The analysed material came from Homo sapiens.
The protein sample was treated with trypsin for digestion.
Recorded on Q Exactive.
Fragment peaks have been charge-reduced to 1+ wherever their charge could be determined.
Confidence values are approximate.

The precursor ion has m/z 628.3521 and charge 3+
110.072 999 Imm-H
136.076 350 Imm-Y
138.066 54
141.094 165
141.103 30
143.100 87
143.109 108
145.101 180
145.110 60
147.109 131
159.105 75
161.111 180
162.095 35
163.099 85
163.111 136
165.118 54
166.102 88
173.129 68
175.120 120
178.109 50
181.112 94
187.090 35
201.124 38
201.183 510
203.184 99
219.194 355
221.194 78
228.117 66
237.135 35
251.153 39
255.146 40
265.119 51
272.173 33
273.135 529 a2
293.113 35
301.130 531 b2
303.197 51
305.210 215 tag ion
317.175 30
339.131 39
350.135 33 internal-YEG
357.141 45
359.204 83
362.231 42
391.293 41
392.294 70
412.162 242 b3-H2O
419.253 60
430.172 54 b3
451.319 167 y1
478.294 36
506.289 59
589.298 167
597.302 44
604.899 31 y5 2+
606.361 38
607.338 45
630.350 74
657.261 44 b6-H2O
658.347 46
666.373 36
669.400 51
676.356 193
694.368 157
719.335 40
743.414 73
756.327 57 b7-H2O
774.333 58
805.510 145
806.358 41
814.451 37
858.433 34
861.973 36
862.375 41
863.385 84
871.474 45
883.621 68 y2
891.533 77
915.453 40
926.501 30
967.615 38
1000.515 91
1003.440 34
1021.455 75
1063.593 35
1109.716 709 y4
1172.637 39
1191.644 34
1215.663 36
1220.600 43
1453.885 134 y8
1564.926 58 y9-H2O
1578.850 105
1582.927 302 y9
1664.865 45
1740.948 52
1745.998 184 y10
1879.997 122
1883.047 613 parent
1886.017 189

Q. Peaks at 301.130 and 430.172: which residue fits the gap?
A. They sit 129.042 apart, and that matches glutamate (E) (residue mass 129.043).

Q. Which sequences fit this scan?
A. {"HYEGSTVPEK(itraq8)K(itraq8)": "99%"}

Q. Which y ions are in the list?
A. y1, y2, y4, y5, y8, y9 and y10.

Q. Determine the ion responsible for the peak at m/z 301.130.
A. Ion: b2. m/z: 301.130. Corresponds to the first 2 residues (HY), charge 1+.

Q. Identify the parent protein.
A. Haptoglobin (HP, P00738), residues 312 to 322.

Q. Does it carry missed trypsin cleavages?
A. Missed sites: 1, after K10.